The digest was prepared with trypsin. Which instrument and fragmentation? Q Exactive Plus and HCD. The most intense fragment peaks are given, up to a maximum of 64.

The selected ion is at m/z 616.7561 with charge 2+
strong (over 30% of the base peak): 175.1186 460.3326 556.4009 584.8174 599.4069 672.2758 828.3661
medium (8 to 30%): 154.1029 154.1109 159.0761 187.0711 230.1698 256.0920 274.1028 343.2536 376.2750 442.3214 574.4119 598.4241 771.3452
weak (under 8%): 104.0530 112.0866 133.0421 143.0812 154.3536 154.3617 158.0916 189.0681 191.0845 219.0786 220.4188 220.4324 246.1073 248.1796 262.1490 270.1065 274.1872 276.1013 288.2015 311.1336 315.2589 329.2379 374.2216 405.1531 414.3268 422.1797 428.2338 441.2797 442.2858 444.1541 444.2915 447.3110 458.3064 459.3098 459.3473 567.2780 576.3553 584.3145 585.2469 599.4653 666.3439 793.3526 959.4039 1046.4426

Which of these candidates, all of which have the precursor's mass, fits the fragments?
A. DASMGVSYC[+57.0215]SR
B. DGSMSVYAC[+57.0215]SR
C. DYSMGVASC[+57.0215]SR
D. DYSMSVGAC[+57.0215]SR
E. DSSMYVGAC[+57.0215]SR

DASMGVSYC[+57.0215]SR (A). Series b and y, matched ions: 11 for A, 3 for B, 3 for C, 3 for D and 3 for E.

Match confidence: 0.99
Interpreted peaks:
imm. M 104.05
imm. R-NH3 112.09
imm. C(cam) 133.04
y1-NH3 158.09
a2 159.08
y1 175.12
b2 187.07
a3 246.11
b3-H2O 256.09
y2 262.15
b3 274.10
internal SMG 276.10
y3-NH3 405.15
y3 422.18
b5-H2O 444.15
y4 585.25
y5 672.28
y6 771.35
y7 828.37
y8 959.40
y9 1046.44